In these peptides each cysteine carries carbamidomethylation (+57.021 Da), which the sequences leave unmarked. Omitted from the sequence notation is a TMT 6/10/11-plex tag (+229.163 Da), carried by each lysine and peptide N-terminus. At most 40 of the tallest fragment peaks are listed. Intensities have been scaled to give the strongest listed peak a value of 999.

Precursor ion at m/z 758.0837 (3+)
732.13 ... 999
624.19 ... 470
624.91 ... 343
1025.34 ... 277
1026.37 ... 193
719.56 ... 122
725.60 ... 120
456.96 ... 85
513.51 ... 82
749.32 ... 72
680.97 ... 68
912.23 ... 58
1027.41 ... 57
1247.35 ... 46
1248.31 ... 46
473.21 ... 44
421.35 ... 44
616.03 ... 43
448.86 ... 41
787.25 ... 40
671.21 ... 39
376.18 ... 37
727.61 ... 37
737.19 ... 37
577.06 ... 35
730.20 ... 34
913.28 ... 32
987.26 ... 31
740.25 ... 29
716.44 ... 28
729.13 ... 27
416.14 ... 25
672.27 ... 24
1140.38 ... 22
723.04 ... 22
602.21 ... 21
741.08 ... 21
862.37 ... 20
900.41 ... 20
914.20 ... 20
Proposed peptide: ALGGELAAIPSS(+79.97)PQPTPK [75%]; else ALGGELAAIPS(+79.97)SPQPTPK [15%]
The fragments leave the site open.
From protein: Protein piccolo (Pclo, Q9QYX7)
Residues: 588-605
Precursor neutral mass: 2271.229 Da
Peak labels for the first candidate: y9^2 at 624.19, b9 at 1025.34, b9 iso1 at 1026.37, precursor-H3PO4^3 at 725.60, b8^2 at 456.96, b9^2 at 513.51, y10^2 at 680.97, b8 at 912.23, y9 at 1247.35, y2 at 473.21, y4 at 671.21, y1 at 376.18, b13^2 at 737.19, b8 iso1 at 913.28, y11^2 at 716.44

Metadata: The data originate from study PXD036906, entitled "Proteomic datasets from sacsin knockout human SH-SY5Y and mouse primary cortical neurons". The sample under study is from Mus musculus. The proteins had been digested by trypsin. The method of fragmentation was CID. Fragment m/z values are accurate only to about 0.5.